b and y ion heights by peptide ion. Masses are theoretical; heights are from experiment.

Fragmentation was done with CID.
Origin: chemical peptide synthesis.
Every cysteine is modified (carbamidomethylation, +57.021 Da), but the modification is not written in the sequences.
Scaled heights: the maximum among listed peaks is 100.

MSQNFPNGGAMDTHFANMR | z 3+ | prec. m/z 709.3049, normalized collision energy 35
219.080=1% <b2> / 246.123=1% <y4²⁺> / 306.159=1% <y2> /
347.138=1% <b3> / 388.187=1% <y6²⁺> / 420.202=1% <y3> /
438.711=2% <y7²⁺> / 461.181=2% <b4> / 491.239=1% <y4> /
496.224=1% <y8²⁺> / 561.745=1% <y9²⁺> / 597.263=1% <y10²⁺> /
608.250=12% <b5> / 625.774=2% <y11²⁺> / 638.308=2% <y5> /
654.285=4% <y12²⁺> / 744.803=1% <b14²⁺> / 759.832=100% <y14²⁺> /
775.367=1% <y6> / 819.345=1% <b7> / 853.856=1% <b16²⁺> /
876.367=1% <b8> / 876.414=1% <y7> / 933.388=1% <b9> /
954.417=4% <y17²⁺> / 991.441=1% <y8> / 997.933=4% <y18²⁺> /
1004.425=1% <b10> / 1122.482=1% <y9> / 1135.466=1% <b11> /
1193.519=1% <y10> / 1250.493=1% <b12> / 1250.541=1% <y11> /
1307.562=1% <y12> / 1351.541=1% <b13> / 1518.658=1% <y14>

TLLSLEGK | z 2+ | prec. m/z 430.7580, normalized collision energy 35
147.113=1% <y1> / 204.134=1% <y2> / 215.139=39% <b2> /
223.634=1% <y4²⁺> / 323.692=1% <y6²⁺> / 328.223=7% <b3> /
333.177=1% <y3> / 380.234=1% <y7²⁺> / 415.255=2% <b4> /
446.261=2% <y4> / 528.339=1% <b5> / 533.293=18% <y5> /
646.377=100% <y6> / 657.382=2% <b6> / 714.403=1% <b7> /
759.461=1% <y7>

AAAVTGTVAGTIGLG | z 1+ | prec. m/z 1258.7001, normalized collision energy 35
414.235=1% <b5> / 517.298=1% <y6> / 572.304=1% <b7> /
588.335=2% <y7> / 671.372=9% <b8> / 687.404=5% <y8> /
742.409=11% <b9> / 788.451=1% <y9> / 799.431=7% <b10> /
845.473=2% <y10> / 900.479=12% <b11> / 946.520=5% <y11> /
1013.563=30% <b12> / 1045.589=4% <y12> / 1070.584=29% <b13> /
1116.626=3% <y13> / 1183.668=100% <b14> / 1187.663=1% <y14>

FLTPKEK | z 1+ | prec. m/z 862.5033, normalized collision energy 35
276.155=3% <y2> / 362.207=1% <b3> / 404.250=3% <y3> /
501.303=100% <y4> / 587.355=4% <b5> / 602.351=18% <y5> /
715.435=2% <y6> / 716.398=42% <b6>

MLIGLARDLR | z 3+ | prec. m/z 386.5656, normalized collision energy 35
175.119=1% <y1> / 245.132=15% <b2> / 280.169=1% <y4²⁺> /
288.203=9% <y2> / 315.688=1% <y5²⁺> / 358.216=2% <b3> /
372.230=1% <y6²⁺> / 378.233=1% <b7²⁺> / 400.741=14% <y7²⁺> /
415.237=1% <b4> / 435.747=3% <b8²⁺> / 457.283=100% <y8²⁺> /
492.289=1% <b9²⁺> / 513.825=25% <y9²⁺> / 528.321=1% <b5> /
599.359=1% <b6> / 630.368=1% <y5> / 743.452=1% <y6>

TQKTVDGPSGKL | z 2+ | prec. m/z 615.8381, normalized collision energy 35
230.114=16% <b2> / 260.197=2% <y2> / 317.218=2% <y3> /
337.179=1% <y7²⁺> / 358.208=6% <b3> / 404.250=1% <y4> /
414.217=1% <b8²⁺> / 437.237=1% <y9²⁺> / 459.256=9% <b4> /
486.243=1% <b10²⁺> / 501.285=24% <y10²⁺> / 501.303=24% <y5> /
550.291=29% <b11²⁺> / 558.325=100% <y6> / 565.314=3% <y11²⁺> /
673.352=76% <y7> / 730.373=2% <b7> / 772.420=14% <y8> /
827.426=1% <b8> / 873.468=38% <y9> / 914.458=5% <b9> /
971.479=6% <b10> / 1001.563=30% <y10> / 1099.574=1% <b11>

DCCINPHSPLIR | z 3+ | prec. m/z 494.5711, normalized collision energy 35
175.119=1% <y1> / 201.147=1% <y3²⁺> / 276.065=13% <b2> /
288.203=1% <y2> / 293.190=1% <y5²⁺> / 361.719=12% <y6²⁺> /
401.287=7% <y3> / 410.245=17% <y7²⁺> / 436.096=7% <b3> /
449.171=2% <b7²⁺> / 467.267=23% <y8²⁺> / 498.340=1% <y4> /
523.809=27% <y9²⁺> / 541.213=1% <b9²⁺> / 549.180=4% <b4> /
585.372=3% <y5> / 597.755=1% <b10²⁺> / 603.824=100% <y10²⁺> /
654.297=1% <b11²⁺> / 663.223=2% <b5> / 683.840=1% <y11²⁺> /
722.431=1% <y6> / 760.275=1% <b6> / 819.484=1% <y7> /
933.526=1% <y8>

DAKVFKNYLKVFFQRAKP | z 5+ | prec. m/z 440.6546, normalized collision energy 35
158.087=1% <b3²⁺> / 158.105=1% <y3²⁺> / 187.071=6% <b2> /
200.459=5% <y5³⁺> / 230.471=1% <b6³⁺> / 236.156=1% <y4²⁺> /
244.166=2% <y2> / 249.482=2% <y6³⁺> / 268.485=2% <b7³⁺> /
281.155=1% <b5²⁺> / 298.505=4% <y7³⁺> / 300.185=2% <y5²⁺> /
315.166=4% <b3> / 315.203=4% <y3> / 331.527=18% <y8³⁺> /
345.203=5% <b6²⁺> / 360.534=2% <b9³⁺> / 373.719=17% <y6²⁺> /
374.226=18% <y9³⁺> / 402.224=6% <b7²⁺> / 403.233=7% <b10³⁺> /
436.255=1% <b11³⁺> / 471.304=5% <y4> / 483.756=3% <b8²⁺> /
485.278=8% <b12³⁺> / 496.787=48% <y8²⁺> / 504.289=100% <y12³⁺> /
534.301=3% <b13³⁺> / 540.298=7% <b9²⁺> / 546.987=25% <y13³⁺> /
560.835=44% <y9²⁺> / 561.303=44% <b5> / 576.987=1% <b14³⁺> /
596.010=26% <y14³⁺> / 599.362=4% <y5> / 604.345=22% <b10²⁺> /
617.377=10% <y10²⁺> / 652.700=4% <b16³⁺> / 671.731=6% <y16³⁺> /
689.398=7% <b6> / 695.398=1% <b17³⁺> / 695.410=1% <y17³⁺> /
698.909=18% <y11²⁺> / 727.414=1% <b12²⁺> / 746.431=3% <y6> /
755.930=6% <y12²⁺> / 800.948=1% <b13²⁺> / 803.441=1% <b7> /
893.499=4% <y7> / 893.512=4% <y14²⁺> / 943.046=1% <y15²⁺> /
966.504=1% <b8> / 978.546=1% <b16²⁺> / 992.568=1% <y8> /
1042.594=1% <b17²⁺> / 1042.612=1% <y17²⁺> / 1079.588=3% <b9> /
1120.663=1% <y9> / 1207.683=1% <b10> / 1233.747=1% <y10> /
1396.810=1% <y11>

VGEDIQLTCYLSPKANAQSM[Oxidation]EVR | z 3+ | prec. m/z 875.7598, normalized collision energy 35
274.187=1% <y2> / 286.140=3% <b3> / 383.182=3% <y6²⁺> /
401.167=7% <b4> / 403.230=1% <y3> / 511.240=2% <y9²⁺> /
514.251=9% <b5> / 550.265=1% <y4> / 575.288=4% <y10²⁺> /
623.814=41% <y11²⁺> / 637.297=4% <y5> / 642.309=11% <b6> /
667.330=60% <y12²⁺> / 723.872=9% <y13²⁺> / 755.393=15% <b7> /
765.356=8% <y6> / 805.404=11% <y14²⁺> / 836.393=5% <y7> /
838.422=19% <b15²⁺> / 856.441=10% <b8> / 885.419=16% <y15²⁺> /
895.443=2% <b16²⁺> / 935.943=81% <y16²⁺> / 950.436=5% <y8> /
992.485=63% <y17²⁺> / 994.991=4% <b18²⁺> / 1016.472=4% <b9> /
1021.473=4% <y9> / 1038.507=1% <b19²⁺> / 1056.514=100% <y18²⁺> /
1112.025=2% <b20²⁺> / 1149.568=1% <y10> / 1170.570=27% <y20²⁺> /
1176.546=2% <b21²⁺> / 1179.535=2% <b10> / 1226.080=1% <b22²⁺> /
1235.091=3% <y21²⁺> / 1246.621=2% <y11> / 1263.602=11% <y22²⁺> /
1292.619=11% <b11> / 1333.653=1% <y12> / 1379.651=5% <b12> /
1446.737=1% <y13>